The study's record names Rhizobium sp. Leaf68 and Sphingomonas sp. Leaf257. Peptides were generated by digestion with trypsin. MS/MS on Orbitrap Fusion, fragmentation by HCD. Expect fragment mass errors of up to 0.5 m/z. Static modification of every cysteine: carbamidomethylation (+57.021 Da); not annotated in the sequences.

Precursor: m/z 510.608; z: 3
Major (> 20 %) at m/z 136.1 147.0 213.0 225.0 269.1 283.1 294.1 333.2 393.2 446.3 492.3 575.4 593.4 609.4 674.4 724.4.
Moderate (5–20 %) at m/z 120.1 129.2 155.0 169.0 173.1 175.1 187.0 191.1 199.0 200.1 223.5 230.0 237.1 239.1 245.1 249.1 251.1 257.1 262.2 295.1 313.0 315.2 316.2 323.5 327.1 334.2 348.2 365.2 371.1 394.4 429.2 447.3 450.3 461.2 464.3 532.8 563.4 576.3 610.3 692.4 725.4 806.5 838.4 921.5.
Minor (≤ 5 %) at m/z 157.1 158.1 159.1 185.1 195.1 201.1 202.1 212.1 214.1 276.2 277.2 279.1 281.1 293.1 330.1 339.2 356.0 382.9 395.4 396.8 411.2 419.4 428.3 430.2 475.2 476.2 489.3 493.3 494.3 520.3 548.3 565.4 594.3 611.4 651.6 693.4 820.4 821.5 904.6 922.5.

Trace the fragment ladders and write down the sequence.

The 3+ precursor ion, m/z 510.608, has neutral mass 1528.802 Da.

y series, reading in from the C-terminus, initial value water plus a proton (19.018):
y1 175.1: +156.1 = R
y2 262.2: +87.1 = S
y3 333.2: +71.0 = A
y4 446.3: +113.1 = L/I
y5 609.4: +163.1 = Y
y6 724.4: +115.0 = D
y7 838.4: +114.0 = N
Going from the last y ion to the whole peptide (MH+): 691.4 = a gap that this step does not resolve

b-ion series, N-terminus onward, starting at 1.007 (a proton):
b(n) 294.1: +293.1 = maybe H + R; order not shown
b(n) 393.2: +99.1 = V
b(n) 492.3: +99.1 = V
b(n) 593.4: +101.1 = T
b(n) 692.4: +99.0 = V
b(n) 806.5: +114.1 = N
b(n) 921.5: +115.0 = D

The steps fix [293.1]VVTVNDYLASR, where a mass stands for residues that they leave open. Read L as L or I.

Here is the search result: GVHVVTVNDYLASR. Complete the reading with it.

293.1 Da is GVH, whose residues add up to 293.149.
Its calculated mass is 1528.800 Da, and the precursor gives 1528.802.

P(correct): 0.99
Assigned peaks: a2 = 129.2, imm(Y) = 136.1, y1 = 175.1, y2 = 262.2, b3-H2O = 276.2, b3 = 294.1, y3-H2O = 315.2, y3 = 333.2, b4 = 393.2, b4 M+1 = 394.4, y4-H2O = 428.3, y4 = 446.3, y4 M+1 = 447.3, b5 = 492.3, b5 M+1 = 493.3, b6-H2O = 575.4, b6-H2O M+1 = 576.3, b6 = 593.4, b6 M+1 = 594.3, y5 = 609.4, y5 M+1 = 610.3, b7-H2O = 674.4, b7 = 692.4, b7 M+1 = 693.4, y6 = 724.4, y6 M+1 = 725.4, b8 = 806.5, y7 = 838.4, b9 = 921.5, b9 M+1 = 922.5